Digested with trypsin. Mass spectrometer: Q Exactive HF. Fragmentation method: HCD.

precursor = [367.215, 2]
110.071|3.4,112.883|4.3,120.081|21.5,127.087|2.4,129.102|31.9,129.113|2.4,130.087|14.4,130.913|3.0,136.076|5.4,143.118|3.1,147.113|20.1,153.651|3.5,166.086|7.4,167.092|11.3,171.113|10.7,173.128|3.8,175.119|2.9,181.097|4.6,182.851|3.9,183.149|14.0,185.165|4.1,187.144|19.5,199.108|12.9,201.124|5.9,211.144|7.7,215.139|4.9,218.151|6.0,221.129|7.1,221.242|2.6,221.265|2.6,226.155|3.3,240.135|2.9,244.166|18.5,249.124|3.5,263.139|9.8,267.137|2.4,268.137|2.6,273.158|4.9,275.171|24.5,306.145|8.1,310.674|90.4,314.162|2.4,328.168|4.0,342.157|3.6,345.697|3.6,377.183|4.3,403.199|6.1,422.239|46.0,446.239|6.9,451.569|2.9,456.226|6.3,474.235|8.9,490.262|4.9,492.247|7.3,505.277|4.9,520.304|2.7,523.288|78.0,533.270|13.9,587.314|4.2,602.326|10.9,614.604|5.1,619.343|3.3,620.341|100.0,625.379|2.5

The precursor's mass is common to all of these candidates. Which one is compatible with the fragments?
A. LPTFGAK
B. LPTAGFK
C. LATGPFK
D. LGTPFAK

Option A. Series b and y, matched ions: 9 for A, 7 for B, 4 for C and 6 for D.

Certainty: confident
Assignments:
immonium F	120.081
y1-H2O	129.102
y1-NH3	130.087
y1	147.113
internal PT-CO	171.113
internal PT-H2O	181.097
a2	183.149
internal PT	199.108
y2-NH3	201.124
b2	211.144
y2	218.151
internal TF-CO	221.129
internal TF	249.124
y3	275.171
internal TFG	306.145
y6^2+	310.674
internal TFGA	377.183
internal PTFG	403.199
y4	422.239
internal PTFGA	474.235
y5-H2O	505.277
y5	523.288
b6	587.314
y6-H2O	602.326
y6	620.341